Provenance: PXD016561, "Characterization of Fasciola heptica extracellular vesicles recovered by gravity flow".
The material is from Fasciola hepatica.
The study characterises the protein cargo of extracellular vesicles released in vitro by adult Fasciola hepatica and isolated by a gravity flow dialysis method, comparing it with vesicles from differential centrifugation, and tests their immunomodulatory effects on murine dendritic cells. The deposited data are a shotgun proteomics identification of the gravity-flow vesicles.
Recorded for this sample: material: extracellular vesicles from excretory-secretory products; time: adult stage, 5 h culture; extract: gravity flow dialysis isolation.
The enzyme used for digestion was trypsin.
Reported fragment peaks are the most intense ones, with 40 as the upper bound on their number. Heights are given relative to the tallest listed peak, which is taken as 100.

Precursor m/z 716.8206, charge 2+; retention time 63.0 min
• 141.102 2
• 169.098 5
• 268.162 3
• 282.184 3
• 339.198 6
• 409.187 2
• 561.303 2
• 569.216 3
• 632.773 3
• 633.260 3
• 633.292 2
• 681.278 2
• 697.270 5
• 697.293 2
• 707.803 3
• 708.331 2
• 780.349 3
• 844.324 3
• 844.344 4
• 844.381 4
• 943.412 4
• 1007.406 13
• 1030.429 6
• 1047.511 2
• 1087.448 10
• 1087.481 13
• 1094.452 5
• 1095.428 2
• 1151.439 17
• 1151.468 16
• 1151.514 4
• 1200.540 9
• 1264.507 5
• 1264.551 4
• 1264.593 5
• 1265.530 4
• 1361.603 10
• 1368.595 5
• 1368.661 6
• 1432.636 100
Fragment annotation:
141.102  a2
169.098  b2
282.184  b3
339.198  b4
409.187  y3
569.216  y4
632.773  y10++
697.270  y5
707.803  parent-H2O++
780.349  y6-CH4SO
844.344  y6
943.412  y7-CH4SO
1007.406  y7
1094.452  y8
1151.468  y9
1264.551  y10
1361.603  y11
1432.636  parent
Top candidate: APIGSYFQC(cam)M(ox)SR (confidence 99%)
Mods: carbamidomethylation on C9 and oxidation on M10
Molecular formula: C61H93N17O19S2
Intensity explained: 63%
Protein: Lysosome-associated membrane glycoprotein 5 (D915_006397, A0A4E0R7N2)
Protein positions: 190-201
Organism: Fasciola hepatica
Neutral mass: 1431.627 Da